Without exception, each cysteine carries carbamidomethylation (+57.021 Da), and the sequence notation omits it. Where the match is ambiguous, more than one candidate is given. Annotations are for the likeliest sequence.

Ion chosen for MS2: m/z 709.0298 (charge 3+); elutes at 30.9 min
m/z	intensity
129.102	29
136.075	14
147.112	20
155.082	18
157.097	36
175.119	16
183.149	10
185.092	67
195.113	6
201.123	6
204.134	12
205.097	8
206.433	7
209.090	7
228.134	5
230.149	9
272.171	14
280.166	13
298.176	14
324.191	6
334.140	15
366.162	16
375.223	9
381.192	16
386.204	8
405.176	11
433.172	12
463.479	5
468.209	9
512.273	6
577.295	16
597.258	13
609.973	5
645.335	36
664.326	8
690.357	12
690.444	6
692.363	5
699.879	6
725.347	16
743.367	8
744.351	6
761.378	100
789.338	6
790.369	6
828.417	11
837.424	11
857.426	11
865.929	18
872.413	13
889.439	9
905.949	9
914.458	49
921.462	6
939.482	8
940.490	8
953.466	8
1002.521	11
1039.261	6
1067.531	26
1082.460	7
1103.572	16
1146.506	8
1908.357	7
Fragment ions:
y1: 147.112
y5: 577.295
y6: 664.326
y7: 761.378
y7 2+: 381.192
y8: 889.439
y9: 1002.521
y10: 1103.572
y15 2+: 837.424
y16 2+: 865.929
y17 2+: 914.458
y17 3+: 609.973
b2: 185.092
b3: 298.176
y1-H2O: 129.102
y2-H2O: 230.149
y7-H2O: 743.367
y7-NH3: 744.351
y8-NH3: 872.413
y15-H2O 2+: 828.417
y16-NH3 2+: 857.426
y17-NH3 2+: 905.949
b3-H2O: 280.166
a2: 157.097
PG internal: 155.082
PGPSE internal: 468.209
Assignment: SPLPGPSEEKTLQPSSQNTK (very strong, 99%)
Modified residues: none; Formula: C90H149N25O34; Explained intensity: 58%; Protein's organism: Homo sapiens; Neutral mass: 2124.068 Da

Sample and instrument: Sample species: Homo sapiens. The sample: clinical group: histologically normal; time: fetal; material: ovary; extract: basic reversed-phase peptide fractionation; method: basic reversed-phase fractionation, LTQ Orbitrap Elite; fraction: 17. The peptides result from digestion with trypsin. The peptide ions were fragmented by HCD.